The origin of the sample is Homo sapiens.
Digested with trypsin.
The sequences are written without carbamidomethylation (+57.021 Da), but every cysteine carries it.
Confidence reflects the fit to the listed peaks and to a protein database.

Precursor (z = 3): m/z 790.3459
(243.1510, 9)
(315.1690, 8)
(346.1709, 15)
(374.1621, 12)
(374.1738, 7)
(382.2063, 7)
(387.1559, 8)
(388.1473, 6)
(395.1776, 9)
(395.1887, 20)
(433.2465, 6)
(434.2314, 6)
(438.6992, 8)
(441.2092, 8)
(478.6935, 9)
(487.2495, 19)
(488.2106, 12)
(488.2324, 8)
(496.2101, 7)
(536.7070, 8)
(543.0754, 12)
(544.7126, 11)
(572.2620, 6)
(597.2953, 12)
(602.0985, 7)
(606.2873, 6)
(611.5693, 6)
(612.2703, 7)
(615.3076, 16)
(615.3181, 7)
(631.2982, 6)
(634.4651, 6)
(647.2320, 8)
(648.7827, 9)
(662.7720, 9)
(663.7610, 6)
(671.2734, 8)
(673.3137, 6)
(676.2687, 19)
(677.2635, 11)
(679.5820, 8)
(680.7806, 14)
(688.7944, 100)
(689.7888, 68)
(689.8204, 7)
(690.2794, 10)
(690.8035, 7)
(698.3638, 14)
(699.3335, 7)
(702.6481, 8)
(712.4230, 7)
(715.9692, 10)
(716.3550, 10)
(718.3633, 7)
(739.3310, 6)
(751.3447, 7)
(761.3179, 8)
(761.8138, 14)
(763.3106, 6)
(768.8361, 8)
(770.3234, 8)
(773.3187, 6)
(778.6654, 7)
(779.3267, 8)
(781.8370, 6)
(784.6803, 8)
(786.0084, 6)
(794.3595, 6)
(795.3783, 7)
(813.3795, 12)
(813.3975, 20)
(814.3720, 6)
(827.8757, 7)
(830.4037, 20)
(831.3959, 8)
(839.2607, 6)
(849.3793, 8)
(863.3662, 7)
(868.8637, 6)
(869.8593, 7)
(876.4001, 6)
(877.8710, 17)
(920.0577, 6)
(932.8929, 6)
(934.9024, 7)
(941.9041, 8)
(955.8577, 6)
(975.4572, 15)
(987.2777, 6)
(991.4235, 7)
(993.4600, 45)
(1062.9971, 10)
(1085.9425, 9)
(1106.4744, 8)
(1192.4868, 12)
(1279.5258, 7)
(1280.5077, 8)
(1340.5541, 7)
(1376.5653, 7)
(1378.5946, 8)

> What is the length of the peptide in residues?
Residue count: 21.

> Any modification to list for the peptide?
Yes, phosphorylation on Y17.

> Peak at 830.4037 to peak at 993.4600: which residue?
Spacing 163.0563 -> tyrosine (Y), residue mass 163.0633.

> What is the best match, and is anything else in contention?
SSAQLQTNYPSSDNSLY[Phospho]TNAK - very high, 98%

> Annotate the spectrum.
y3-NH3 at 315.1690; a4 at 346.1709; b4 at 374.1621; y6^2+ at 395.1776; y4 at 433.2465; y7^2+ at 438.6992; b5 at 487.2495; y9-NH3^2+ at 544.7126; b6-H2O at 597.2953; b6 at 615.3076; y5 at 676.2687; y12^2+ at 688.7944; b7-NH3 at 699.3335; b7 at 716.3550; y13-H2O^2+ at 761.3179; y13-NH3^2+ at 761.8138; y13^2+ at 770.3234; p-NH3^3+ at 784.6803; b8-NH3 at 813.3795; b8 at 830.4037; y15-H2O^2+ at 868.8637; y7 at 876.4001; y15^2+ at 877.8710; y16-H2O^2+ at 932.8929; y16^2+ at 941.9041; b9-H2O at 975.4572; b9 at 993.4600; y10 at 1192.4868; y11 at 1279.5258; y12 at 1376.5653

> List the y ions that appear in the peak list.
y4, y5, y6, y7, y10, y11, y12, y13, y15 and y16.

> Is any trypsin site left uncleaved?
Zero.

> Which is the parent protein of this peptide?
Protein max (MAX, P61244), residues 107 to 127.

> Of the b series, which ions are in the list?
b4, b5, b6, b7, b8 and b9.